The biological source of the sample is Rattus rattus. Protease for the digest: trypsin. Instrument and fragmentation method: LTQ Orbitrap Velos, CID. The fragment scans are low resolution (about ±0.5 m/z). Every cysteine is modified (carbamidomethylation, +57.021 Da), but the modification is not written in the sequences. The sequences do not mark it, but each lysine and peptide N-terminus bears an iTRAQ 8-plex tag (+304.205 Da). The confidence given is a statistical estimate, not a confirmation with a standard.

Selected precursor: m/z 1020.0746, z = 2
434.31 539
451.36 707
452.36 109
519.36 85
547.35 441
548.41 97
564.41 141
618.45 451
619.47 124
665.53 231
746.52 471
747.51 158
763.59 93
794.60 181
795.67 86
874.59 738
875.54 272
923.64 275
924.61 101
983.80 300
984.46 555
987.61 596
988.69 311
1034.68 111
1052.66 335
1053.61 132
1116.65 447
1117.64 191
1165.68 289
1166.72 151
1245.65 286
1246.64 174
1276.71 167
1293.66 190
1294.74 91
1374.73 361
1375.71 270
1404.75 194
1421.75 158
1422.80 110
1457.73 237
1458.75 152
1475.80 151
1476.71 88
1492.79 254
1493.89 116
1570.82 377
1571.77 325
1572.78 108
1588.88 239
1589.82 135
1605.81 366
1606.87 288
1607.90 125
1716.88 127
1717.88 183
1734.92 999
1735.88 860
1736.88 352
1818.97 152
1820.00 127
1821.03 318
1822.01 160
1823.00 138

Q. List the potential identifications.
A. ELAQQIEEETIK (almost certain, 99%)

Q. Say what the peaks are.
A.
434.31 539 b1
451.36 707 y1
452.36 109 y1 M+1
519.36 85 a2
547.35 441 b2
548.41 97 b2 M+1
564.41 141 y2
618.45 451 b3
619.47 124 b3 M+1
665.53 231 y3
746.52 471 b4
747.51 158 b4 M+1
763.59 93 ?
794.60 181 y4
795.67 86 y4 M+1
874.59 738 b5
875.54 272 b5 M+1
923.64 275 y5
924.61 101 y5 M+1
983.80 300 ?
984.46 555 ?
987.61 596 b6
988.69 311 b6 M+1
1034.68 111 y6-H2O
1052.66 335 y6
1053.61 132 y6 M+1
1116.65 447 b7
1117.64 191 b7 M+1
1165.68 289 y7
1166.72 151 y7 M+1
1245.65 286 b8
1246.64 174 b8 M+1
1276.71 167 y8-NH3
1293.66 190 y8
1294.74 91 y8 M+1
1374.73 361 b9
1375.71 270 b9 M+1
1404.75 194 y9-NH3
1421.75 158 y9
1422.80 110 y9 M+1
1457.73 237 b10-H2O
1458.75 152 ?
1475.80 151 b10
1476.71 88 b10 M+1
1492.79 254 y10
1493.89 116 y10 M+1
1570.82 377 b11-H2O
1571.77 325 b11-H2O M+1
1572.78 108 ?
1588.88 239 b11
1589.82 135 b11 M+1
1605.81 366 y11
1606.87 288 y11 M+1
1607.90 125 ?
1716.88 127 ?
1717.88 183 ?
1734.92 999 ?
1735.88 860 ?
1736.88 352 ?
1818.97 152 ?
1820.00 127 ?
1821.03 318 ?
1822.01 160 ?
1823.00 138 ?

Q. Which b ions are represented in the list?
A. b1, b2, b3, b4, b5, b6, b7, b8, b9, b10 and b11.

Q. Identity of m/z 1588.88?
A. Peak at m/z 1588.88, assigned b11: the first 11 residues (ELAQQIEEETI), charge 1+.